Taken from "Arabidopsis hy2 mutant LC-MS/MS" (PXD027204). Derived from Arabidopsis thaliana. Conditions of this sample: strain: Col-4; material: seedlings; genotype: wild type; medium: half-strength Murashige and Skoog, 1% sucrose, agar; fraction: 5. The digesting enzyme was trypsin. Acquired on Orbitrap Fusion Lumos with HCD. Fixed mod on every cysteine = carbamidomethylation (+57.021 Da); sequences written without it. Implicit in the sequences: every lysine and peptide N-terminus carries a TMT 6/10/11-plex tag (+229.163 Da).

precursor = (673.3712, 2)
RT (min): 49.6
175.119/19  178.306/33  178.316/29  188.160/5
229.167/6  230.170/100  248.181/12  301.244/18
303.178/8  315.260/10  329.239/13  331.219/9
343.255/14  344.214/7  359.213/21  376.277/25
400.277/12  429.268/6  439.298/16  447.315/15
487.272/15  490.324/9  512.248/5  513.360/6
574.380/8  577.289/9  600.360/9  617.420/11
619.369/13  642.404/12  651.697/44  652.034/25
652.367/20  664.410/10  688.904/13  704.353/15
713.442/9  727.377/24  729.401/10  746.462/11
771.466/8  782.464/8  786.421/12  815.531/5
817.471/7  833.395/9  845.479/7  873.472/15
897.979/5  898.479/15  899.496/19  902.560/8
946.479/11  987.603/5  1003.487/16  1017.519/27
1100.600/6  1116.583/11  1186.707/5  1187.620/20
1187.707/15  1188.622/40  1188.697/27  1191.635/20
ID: IFEPTPEGAR
Posterior probability: 90%
PTMs: only the fixed ones
Formula: C58[13C]4H97N14[15N]O18
Theoretical neutral mass: 1344.7241 Da
Measured neutral mass: 1344.728 Da
Assigned peaks: 230.170 [tag ion] | 727.377 [y7] | 175.119 [y1] | 1003.487 [y9] | 343.255 [b1] | 619.369 [b3] | 315.260 [a1] | 490.324 [b2] | 303.178 [y3] | 817.471 [b5] | 1100.600 [b8] | 512.248 [y5-NH3]
Likely also present: VALEACVQAR, 2+, precursor 673.38. Ions: 400.277 [b2] | 513.360 [b3] | 642.404 [b4] | 704.353 [y6] | 713.442 [b5] | 833.395 [y7] | 873.472 [b6] | 946.479 [y8] | 1017.519 [y9]